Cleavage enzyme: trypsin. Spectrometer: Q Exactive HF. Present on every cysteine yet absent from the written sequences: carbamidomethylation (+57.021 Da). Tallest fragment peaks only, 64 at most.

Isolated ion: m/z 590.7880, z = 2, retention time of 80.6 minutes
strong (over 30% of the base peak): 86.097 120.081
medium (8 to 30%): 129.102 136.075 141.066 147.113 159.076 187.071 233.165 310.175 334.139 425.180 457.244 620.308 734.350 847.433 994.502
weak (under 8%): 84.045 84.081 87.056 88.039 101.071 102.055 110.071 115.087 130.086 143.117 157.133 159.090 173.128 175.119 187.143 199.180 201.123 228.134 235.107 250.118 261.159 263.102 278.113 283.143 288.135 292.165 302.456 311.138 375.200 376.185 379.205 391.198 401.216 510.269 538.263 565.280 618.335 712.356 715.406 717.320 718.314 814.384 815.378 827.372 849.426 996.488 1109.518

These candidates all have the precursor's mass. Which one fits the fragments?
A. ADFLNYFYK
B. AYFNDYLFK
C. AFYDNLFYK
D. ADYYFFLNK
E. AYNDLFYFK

The answer is A.

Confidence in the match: 99%
Ion assignments: 147.113 is y1; 310.175 is y2; 457.244 is y3; 620.308 is y4; 734.350 is y5; 847.433 is y6; 994.502 is y7; 187.071 is b2; 334.139 is b3; 129.102 is y1-H2O; 130.086 is y1-NH3; 292.165 is y2-H2O; 717.320 is y5-NH3; 159.076 is a2; 228.134 is int(LN); 233.165 is int(FL-CO); 235.107 is int(DF-CO); 250.118 is int(NY-CO); 261.159 is int(FL); 263.102 is int(DF); 278.113 is int(NY); 283.143 is int(YF-CO); 311.138 is int(YF); 375.200 is int(FLN); 376.185 is int(DFL); 391.198 is int(LNY); 425.180 is int(NYF); 538.263 is int(FLNY); 84.081 is Imm-K-NH3; 86.097 is Imm-L/I; 87.056 is Imm-N; 88.039 is Imm-D; 120.081 is Imm-F; 136.075 is Imm-Y